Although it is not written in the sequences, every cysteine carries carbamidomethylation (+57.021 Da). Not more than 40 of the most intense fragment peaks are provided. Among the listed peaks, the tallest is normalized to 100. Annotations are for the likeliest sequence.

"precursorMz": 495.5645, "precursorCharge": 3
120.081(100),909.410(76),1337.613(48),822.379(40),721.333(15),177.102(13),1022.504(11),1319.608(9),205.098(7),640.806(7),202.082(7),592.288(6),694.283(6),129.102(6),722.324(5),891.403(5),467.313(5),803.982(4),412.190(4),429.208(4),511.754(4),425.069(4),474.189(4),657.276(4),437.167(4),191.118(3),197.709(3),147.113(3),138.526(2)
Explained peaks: y1+ +K at 147.113, y4+ +CER at 592.288, y5+ +E at 721.333, y6+ +T at 822.379, y7+ +S at 909.410, y8+ +L at 1022.504, y8++ at 511.754, y11++ +GSN at 640.806, y12+ +G at 1337.613, b2+ +FG at 205.098, y1-H2O+ at 129.102, y7-H2O+ at 891.403, y12-H2O+ at 1319.608, a2+ at 177.102, int(SN) at 202.082, immonium F at 120.081
ID: FGGSNLSTECERK (0.99)
Theoretical neutral mass: 1483.6725 Da; Explained intensity: 87%; Bonds covered: 8 of 12; Protein: Ribosomal RNA-processing protein 43 (LOC113508399, A0A7E5X456); Taxon: Trichoplusia ni

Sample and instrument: Species in the dataset: Spodoptera frugiperda and Trichoplusia ni. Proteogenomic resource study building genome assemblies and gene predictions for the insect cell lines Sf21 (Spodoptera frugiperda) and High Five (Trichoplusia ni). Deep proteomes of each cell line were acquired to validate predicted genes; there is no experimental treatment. Sample conditions: strain: High Five; material: cells; extract: tryptic peptides, high pH reversed-phase prefractionated; method: MaxQuant Andromeda peak list, HCD FTMS. Proteins were proteolysed with trypsin. Multiply charged fragments may be listed at their singly charged m/z, since the data were charge-deconvoluted.